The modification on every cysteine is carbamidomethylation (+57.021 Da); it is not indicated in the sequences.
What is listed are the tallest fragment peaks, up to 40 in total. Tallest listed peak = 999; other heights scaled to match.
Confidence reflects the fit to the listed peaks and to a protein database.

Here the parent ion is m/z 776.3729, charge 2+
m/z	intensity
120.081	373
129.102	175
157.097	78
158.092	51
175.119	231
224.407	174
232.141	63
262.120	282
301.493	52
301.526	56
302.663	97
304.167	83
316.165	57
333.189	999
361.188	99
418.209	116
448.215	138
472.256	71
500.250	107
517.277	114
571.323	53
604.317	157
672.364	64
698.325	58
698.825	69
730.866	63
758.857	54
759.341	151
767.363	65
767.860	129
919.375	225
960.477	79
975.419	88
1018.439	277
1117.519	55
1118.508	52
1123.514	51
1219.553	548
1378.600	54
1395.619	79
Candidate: GVFNVVCGDRDTGR
Reliability: near certain, 99%
Modified residues: only the fixed ones | Theoretical neutral mass: 1550.7260 Da | Matched intensity: 80% | Backbone bonds with an ion: 9 of 13 | Protein match: Gamma-aminobutyraldehyde dehydrogenase (OGH68_26705, A0ABY6ICG6) | Protein's organism: Streptomyces peucetius | Neutral mass: 1550.731 Da | Order not shown by the fragments: G1-V2, V6-D9
Ion assignments:
mz,ion
333.189,y3
1219.553,b11
120.081,Imm-F
262.120,internal-FN
1018.439,y9-17
175.119,y1
919.375,y8-17
129.102,a2
604.317,y5
759.341,b7-17
448.215,y4
767.860,precursor-17^2+
418.209,b4
517.277,b5
500.250,b5-17
361.188,internal-VFN
304.167,b3
157.097,b2
698.825,y12^2+ M+1
767.363,precursor-18^2+
232.141,y2
698.325,y12^2+
316.165,y3-17
158.092,y1-17

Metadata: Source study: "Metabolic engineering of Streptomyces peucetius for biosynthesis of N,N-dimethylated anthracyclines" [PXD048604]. Species: Streptomyces peucetius subsp. caesius. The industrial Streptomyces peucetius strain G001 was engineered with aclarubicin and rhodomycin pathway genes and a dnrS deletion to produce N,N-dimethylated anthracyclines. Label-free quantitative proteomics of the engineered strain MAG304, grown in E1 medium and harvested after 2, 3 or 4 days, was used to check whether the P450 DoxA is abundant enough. Proteins were subjected to digestion with trypsin. Mass spectrometer: Q Exactive HF. Fragmentation method: HCD.